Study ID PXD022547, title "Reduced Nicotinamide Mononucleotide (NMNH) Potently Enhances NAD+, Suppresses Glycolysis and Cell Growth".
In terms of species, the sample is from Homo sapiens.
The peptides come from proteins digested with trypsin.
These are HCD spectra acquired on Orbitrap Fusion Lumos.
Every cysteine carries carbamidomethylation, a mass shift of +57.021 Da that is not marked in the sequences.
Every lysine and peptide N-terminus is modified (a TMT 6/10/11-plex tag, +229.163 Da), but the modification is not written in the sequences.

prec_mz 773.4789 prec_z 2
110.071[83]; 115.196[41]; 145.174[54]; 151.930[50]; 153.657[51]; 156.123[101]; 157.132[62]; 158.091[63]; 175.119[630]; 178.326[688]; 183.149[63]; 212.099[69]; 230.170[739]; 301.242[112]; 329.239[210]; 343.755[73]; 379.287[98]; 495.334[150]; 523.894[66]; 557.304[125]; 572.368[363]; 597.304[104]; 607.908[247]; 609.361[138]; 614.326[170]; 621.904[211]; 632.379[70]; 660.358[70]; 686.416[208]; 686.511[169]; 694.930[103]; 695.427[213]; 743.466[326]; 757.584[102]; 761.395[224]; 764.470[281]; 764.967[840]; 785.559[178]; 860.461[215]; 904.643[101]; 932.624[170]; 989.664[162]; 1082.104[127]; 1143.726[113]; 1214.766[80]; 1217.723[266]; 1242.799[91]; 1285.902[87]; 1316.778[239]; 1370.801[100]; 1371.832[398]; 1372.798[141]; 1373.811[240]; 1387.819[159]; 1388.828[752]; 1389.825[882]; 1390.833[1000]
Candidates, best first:
  VKVFGPGVER (prob. 99%)
Modified residues: only the fixed ones; Calculated mass: 1544.9444 Da; Mass error: -0.8 ppm; Bonds covered: 8 of 9; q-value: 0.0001; Protein match: Filamin-B (FLNB, O75369); Protein positions: 745-754; Protein's organism: Homo sapiens; Residues whose order the peaks leave open: P6-G7
Ions assigned: 175.12 -> y1 +R | 557.30 -> y5 | 614.33 -> y6 +G | 761.40 -> y7 +F | 860.46 -> y8 +V | 1217.72 -> y9 +K | 609.36 -> y9++ | 329.24 -> b1 +V | 785.56 -> b3 +KV | 932.62 -> b4 +F | 989.66 -> b5 +G | 495.33 -> b5++ | 1143.73 -> b7 +PG | 572.37 -> b7++ | 1242.80 -> b8 +V | 621.90 -> b8++ | 1371.83 -> b9 +E | 686.42 -> b9++ | 158.09 -> y1-NH3 | 597.30 -> y6-NH3 | 301.24 -> a1 | 757.58 -> a3 | 904.64 -> a4 | 764.47 -> precursor-H2O++ | 764.97 -> precursor-NH3++ | 230.17 -> whole tag